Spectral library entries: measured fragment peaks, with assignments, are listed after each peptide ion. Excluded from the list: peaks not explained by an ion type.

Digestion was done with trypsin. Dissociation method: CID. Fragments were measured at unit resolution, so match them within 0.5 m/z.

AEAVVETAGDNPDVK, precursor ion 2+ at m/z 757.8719
[
246.2=0.055 "y2"
272.1=0.029 "b3"
371.2=0.123 "b4"
442.2=0.032 "a5"
458.3=0.678 "y4"
470.2=0.107 "b5"
572.3=0.285 "y5"
573.4=0.056 "y5 isotope"
599.4=0.118 "b6"
672.2=0.039 "a7"
682.2=0.054 "b7-H2O"
687.4=0.139 "y6"
688.4=0.043 "y6 isotope"
700.3=0.175 "b7"
727.2=0.054 "y7-NH3"
744.3=1.000 "y7"
745.3=0.126 "y7 isotope"
748.8=0.552 "p-H2O++"
771.2=0.453 "b8"
772.4=0.048 "b8 isotope"
815.4=0.238 "y8"
828.3=0.144 "b9"
916.3=0.244 "y9"
917.4=0.054 "y9 isotope"
943.3=0.221 "b10"
944.3=0.032 "b10 isotope"
1027.4=0.050 "y10-H2O"
1039.4=0.115 "b11-H2O"
1045.4=0.353 "y10"
1046.4=0.054 "y10 isotope"
1057.2=0.676 "b11"
1058.3=0.134 "b11 isotope"
1144.4=0.282 "y11"
1145.5=0.071 "y11 isotope"
1243.5=0.030 "y12"
1269.4=0.147 "b13"
1270.4=0.035 "b13 isotope"
1350.5=0.037 "b14-H2O"
1368.4=0.728 "b14"
1369.6=0.162 "b14 isotope"
]
P(correct): 99%

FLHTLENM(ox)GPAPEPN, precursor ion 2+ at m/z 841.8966
[
456.2=0.357 "y4"
457.2=0.048 "y4 isotope"
612.3=0.032 "b5"
624.3=0.073 "y6"
625.3=0.021 "y6 isotope"
681.4=0.139 "y7"
682.5=0.022 "y7 isotope"
711.7=0.025 "y13++"
727.5=0.153 "b13++"
741.3=0.113 "b6"
742.3=0.050 "b6 isotope"
776.1=0.120 "b14++"
810.3=0.125 "y8-H2O"
855.5=0.033 "b7"
856.5=0.021 "b7 isotope"
942.3=0.087 "y9"
943.3=0.061 "y9 isotope"
1002.4=0.181 "b8"
1003.5=0.084 "b8 isotope"
1059.4=0.067 "b9"
1060.4=0.014 "b9 isotope"
1071.5=0.063 "y10"
1210.6=0.031 "b11-NH3"
1211.8=0.020 "b11-NH3 isotope"
1227.4=0.925 "b11"
1228.4=0.511 "b11 isotope"
1436.5=0.033 "b13-NH3"
1437.6=0.013 "b13-NH3 isotope"
1453.5=1.000 "b13"
1454.5=0.829 "b13 isotope"
]
P(correct): 99%